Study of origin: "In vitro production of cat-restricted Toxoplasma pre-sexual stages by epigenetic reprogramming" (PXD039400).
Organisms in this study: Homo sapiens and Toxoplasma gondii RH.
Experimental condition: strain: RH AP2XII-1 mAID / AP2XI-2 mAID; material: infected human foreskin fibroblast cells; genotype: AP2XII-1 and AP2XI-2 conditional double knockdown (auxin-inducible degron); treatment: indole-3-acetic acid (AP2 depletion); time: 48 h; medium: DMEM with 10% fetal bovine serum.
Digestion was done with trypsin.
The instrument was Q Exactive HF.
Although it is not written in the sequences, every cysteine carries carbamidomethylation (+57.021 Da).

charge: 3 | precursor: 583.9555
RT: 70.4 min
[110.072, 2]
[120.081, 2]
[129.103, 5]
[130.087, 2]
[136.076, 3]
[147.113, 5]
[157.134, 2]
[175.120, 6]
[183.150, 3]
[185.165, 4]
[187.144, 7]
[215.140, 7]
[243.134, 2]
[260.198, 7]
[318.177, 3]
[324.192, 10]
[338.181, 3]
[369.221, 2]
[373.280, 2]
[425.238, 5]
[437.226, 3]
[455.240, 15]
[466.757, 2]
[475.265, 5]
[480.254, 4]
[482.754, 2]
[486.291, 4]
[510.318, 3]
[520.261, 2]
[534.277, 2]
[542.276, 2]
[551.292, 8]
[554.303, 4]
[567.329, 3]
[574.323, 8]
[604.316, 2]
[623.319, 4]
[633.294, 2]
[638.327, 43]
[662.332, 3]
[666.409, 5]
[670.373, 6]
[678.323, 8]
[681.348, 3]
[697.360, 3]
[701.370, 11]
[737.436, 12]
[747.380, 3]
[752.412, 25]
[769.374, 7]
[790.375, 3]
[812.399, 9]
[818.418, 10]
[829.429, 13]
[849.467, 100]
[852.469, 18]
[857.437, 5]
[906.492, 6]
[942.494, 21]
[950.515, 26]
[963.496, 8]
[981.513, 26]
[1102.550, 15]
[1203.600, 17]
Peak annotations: y1 (147.113) | y3 (318.177) | y4 (455.240) | y5 (554.303) | y6 (701.370) | y7 (829.429) | y9 (1102.550) | y10 (1203.600) | y1-H2O (129.103) | y1-NH3 (130.087) | y4-H2O (437.226) | y7-NH3 (812.399) | a2 (185.165) | imm. H (110.072) | imm. F (120.081)
ID: VLSSCTCLQFVHGNK - 99%
Backbone bonds with an ion: 8 of 14; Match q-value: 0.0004; From protein: Adenylyl cyclase associated protein (BN1205_094110, B9PJM1); Protein positions: 2-16; Neutral mass: 1748.845 Da